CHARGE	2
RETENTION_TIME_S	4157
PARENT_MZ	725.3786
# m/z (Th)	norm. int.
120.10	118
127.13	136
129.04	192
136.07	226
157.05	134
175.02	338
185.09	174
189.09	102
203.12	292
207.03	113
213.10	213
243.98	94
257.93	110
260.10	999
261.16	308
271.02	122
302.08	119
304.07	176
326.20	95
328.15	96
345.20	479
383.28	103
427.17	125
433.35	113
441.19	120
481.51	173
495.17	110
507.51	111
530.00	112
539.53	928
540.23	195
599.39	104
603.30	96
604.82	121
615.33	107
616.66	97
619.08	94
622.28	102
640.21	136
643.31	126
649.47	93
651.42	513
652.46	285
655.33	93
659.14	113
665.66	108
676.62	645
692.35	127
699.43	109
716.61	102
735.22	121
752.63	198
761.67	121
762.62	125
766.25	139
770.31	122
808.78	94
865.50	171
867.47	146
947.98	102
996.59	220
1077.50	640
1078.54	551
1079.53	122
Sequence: AMGLPDLTPIHER (high)
Modifications: none; Formula: C63H104N18O19S; Error: -1.3 ppm; Explained intensity: 47%; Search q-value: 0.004; Order taken from the database: A1-M2, P5-D6, L7-T8, P9-I10, E12-R13
Peaks accounted for: 260.10 (b3); 539.53 (y9^2+); 1077.50 (y9); 1078.54 (y9 isotope); 651.42 (y5); 345.20 (a4); 175.02 (y1 or a2); 203.12 (b2); 652.46 (y5 isotope); 304.07 (y2); 185.09 (b2-H2O); 865.50 (y7); 157.05 (y1-H2O); 441.19 (y3); 433.35 (y7^2+); 716.61 (precursor-H2O^2+)

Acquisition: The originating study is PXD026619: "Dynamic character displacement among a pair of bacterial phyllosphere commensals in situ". Organisms in this study: Rhizobium sp. Leaf68 and Sphingomonas sp. Leaf257. Digest: trypsin. Instrument: Orbitrap Fusion (fragmentation by HCD). The fragment scans are low resolution (about ±0.5 m/z).